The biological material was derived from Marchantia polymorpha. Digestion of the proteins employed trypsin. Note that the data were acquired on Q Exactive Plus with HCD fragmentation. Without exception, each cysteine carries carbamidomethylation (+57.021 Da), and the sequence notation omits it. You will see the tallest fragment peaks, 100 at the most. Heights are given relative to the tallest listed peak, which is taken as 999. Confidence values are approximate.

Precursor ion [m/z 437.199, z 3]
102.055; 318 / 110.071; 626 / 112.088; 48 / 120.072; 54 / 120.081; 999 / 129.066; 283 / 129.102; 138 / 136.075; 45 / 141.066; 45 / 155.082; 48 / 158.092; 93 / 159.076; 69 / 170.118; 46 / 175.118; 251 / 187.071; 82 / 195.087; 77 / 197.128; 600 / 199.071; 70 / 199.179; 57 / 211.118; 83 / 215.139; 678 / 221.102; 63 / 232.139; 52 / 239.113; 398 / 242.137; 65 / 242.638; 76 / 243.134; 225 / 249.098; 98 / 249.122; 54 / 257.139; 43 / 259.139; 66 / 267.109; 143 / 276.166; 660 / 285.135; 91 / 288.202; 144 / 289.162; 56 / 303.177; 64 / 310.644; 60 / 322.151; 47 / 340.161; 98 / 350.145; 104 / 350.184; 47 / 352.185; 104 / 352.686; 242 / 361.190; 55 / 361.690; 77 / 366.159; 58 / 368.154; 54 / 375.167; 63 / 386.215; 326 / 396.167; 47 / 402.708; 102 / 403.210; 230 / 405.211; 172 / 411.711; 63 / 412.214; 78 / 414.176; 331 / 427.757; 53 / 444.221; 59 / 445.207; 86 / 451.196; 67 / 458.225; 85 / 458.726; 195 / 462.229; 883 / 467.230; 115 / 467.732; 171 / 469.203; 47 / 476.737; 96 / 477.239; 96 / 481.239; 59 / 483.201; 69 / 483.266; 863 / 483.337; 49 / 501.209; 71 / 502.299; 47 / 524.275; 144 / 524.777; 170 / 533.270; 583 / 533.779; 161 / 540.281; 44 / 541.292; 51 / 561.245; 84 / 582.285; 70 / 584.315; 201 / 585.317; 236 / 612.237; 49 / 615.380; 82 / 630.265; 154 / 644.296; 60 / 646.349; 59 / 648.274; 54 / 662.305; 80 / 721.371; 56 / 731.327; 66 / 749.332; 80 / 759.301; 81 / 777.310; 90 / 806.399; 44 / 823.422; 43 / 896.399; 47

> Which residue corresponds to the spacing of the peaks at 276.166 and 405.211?
Gap 129.045: glutamate (E), residue mass 129.043.

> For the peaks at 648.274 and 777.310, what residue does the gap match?
That is a gap of 129.036, so it matches glutamate (E) (residue mass 129.043).

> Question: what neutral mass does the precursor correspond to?
A neutral mass of 1308.575 Da follows from (m/z − 1.00728) × 3.

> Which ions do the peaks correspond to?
{"175.118": "y1", "276.166": "y2", "405.211": "y3", "462.229": "y4", "533.270": "y5", "662.305": "y6", "749.332": "y7", "896.399": "y8", "414.176": "b3", "561.245": "b4", "648.274": "b5", "777.310": "b6", "158.092": "y1-NH3", "259.139": "y2-NH3", "444.221": "y4-H2O", "445.207": "y4-NH3", "644.296": "y6-H2O", "731.327": "y7-H2O", "396.167": "b3-H2O", "630.265": "b5-H2O", "759.301": "b6-H2O", "249.122": "a2", "501.209": "int(EHFS)", "102.055": "immonium E", "110.071": "immonium H", "112.088": "immonium R-NH3", "120.081": "immonium F"}

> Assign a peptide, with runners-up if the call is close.
FEHFSEAGETR, firm, 99%
Likely interfering peptide: EILETHTPPGGR/3 at m/z 436.23, with y2 232.139, b2 243.134, y3 289.162, y4 386.215, y5 483.266, y6 584.315, y7 721.371